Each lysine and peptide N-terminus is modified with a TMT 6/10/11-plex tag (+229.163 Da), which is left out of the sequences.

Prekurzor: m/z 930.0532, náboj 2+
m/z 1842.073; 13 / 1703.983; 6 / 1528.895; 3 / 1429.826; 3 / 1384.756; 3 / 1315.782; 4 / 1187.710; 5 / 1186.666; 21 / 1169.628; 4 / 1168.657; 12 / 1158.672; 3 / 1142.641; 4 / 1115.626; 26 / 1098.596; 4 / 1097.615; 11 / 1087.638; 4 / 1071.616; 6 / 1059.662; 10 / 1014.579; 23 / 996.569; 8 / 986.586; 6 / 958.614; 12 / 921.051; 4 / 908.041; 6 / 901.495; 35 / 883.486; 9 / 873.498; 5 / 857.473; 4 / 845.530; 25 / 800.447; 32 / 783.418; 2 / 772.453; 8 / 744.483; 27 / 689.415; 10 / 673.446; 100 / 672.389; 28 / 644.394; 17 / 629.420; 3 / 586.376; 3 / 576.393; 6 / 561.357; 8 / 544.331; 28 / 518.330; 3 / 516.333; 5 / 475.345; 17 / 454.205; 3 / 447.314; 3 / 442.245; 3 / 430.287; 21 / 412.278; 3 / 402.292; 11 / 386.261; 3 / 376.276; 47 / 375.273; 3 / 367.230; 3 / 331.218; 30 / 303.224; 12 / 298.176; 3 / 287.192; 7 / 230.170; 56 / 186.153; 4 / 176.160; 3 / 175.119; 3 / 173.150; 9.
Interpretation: TVNQQTITAPTVK
Match confidence: 0.99
Mods: only the fixed ones
Molecular formula: C76[13C]8H145N19[15N]2O25
Precursor mass error: -0.6 ppm
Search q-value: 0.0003
Source protein: Proline rich coiled-coil 2C (PRRC2C, A0A8C0SKS8)
Location: 1121-1133
Taxon: Canis lupus
Fragment matches:
m/z 1842.073; 13 ? / 1703.983; 6 ? / 1528.895; 3 y12 / 1429.826; 3 y11 / 1384.756; 3 b11 / 1315.782; 4 y10 / 1187.710; 5 ? / 1186.666; 21 b9 / 1169.628; 4 b9-NH3 / 1168.657; 12 b9-H2O / 1158.672; 3 a9 / 1142.641; 4 ? / 1115.626; 26 b8 / 1098.596; 4 b8-NH3 / 1097.615; 11 b8-H2O / 1087.638; 4 a8 / 1071.616; 6 ? / 1059.662; 10 y8 / 1014.579; 23 b7 / 996.569; 8 b7-H2O / 986.586; 6 a7 / 958.614; 12 y7 / 921.051; 4 precursor-H2O^2+ / 908.041; 6 ? / 901.495; 35 b6 / 883.486; 9 b6-H2O / 873.498; 5 a6 / 857.473; 4 ? / 845.530; 25 y6 / 800.447; 32 b5 / 783.418; 2 b5-NH3 / 772.453; 8 a5 / 744.483; 27 y5 / 689.415; 10 ? / 673.446; 100 y4 / 672.389; 28 b4 / 644.394; 17 a4 / 629.420; 3 ? / 586.376; 3 ? / 576.393; 6 y3 / 561.357; 8 ? / 544.331; 28 b3 / 518.330; 3 ? / 516.333; 5 a3 / 475.345; 17 y2 / 454.205; 3 ? / 447.314; 3 ? / 442.245; 3 ? / 430.287; 21 b2 / 412.278; 3 b2-H2O / 402.292; 11 a2 / 386.261; 3 ? / 376.276; 47 y1 / 375.273; 3 ? / 367.230; 3 ? / 331.218; 30 b1 / 303.224; 12 a1 / 298.176; 3 internal-PTV / 287.192; 7 ? / 230.170; 56 intact tag / 186.153; 4 ? / 176.160; 3 ? / 175.119; 3 ? / 173.150; 9 ?.

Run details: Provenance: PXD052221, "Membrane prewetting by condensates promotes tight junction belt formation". The analysed material came from Canis lupus familiaris. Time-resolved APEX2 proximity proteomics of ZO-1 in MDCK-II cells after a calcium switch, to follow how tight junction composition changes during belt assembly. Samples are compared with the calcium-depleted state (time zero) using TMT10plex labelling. Recorded for this sample: strain: MDCK-II. Protein cleavage by trypsin. Data acquired on Orbitrap Fusion Lumos.